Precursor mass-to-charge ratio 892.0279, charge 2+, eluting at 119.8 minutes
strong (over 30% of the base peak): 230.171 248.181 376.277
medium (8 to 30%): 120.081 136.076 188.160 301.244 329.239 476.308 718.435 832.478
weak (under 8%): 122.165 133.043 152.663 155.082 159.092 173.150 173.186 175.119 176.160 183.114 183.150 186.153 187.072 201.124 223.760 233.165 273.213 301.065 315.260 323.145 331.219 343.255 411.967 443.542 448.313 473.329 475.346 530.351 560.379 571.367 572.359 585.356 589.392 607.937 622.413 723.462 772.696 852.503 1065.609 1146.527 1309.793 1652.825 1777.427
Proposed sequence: [TMT6plex]-VFLENVETFVK[TMT6plex], 99%
PTMs: a TMT 6/10/11-plex tag on the N-terminus and a TMT 6/10/11-plex tag on K11
Theoretical neutral mass: 1782.0333 Da
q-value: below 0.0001
Protein match: Elongator complex protein 1 (Elp1, Q7TT37)
Taxon: Mus musculus
Precursor neutral mass: 1782.041 Da
Matched peaks: 120.081 = imm. F, 230.171 = intact tag, 301.244 = a1, 329.239 = b1, 376.277 = y1, 448.313 = a2, 475.346 = y2, 476.308 = b2, 589.392 = b3, 622.413 = y3, 718.435 = b4, 723.462 = y4, 832.478 = b5, 852.503 = y5, 1065.609 = y7

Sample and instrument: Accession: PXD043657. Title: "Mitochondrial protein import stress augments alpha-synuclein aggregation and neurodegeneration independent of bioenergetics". The sample comes from Mus musculus. enzyme=trypsin. Mass spectrometer: Orbitrap Fusion Lumos.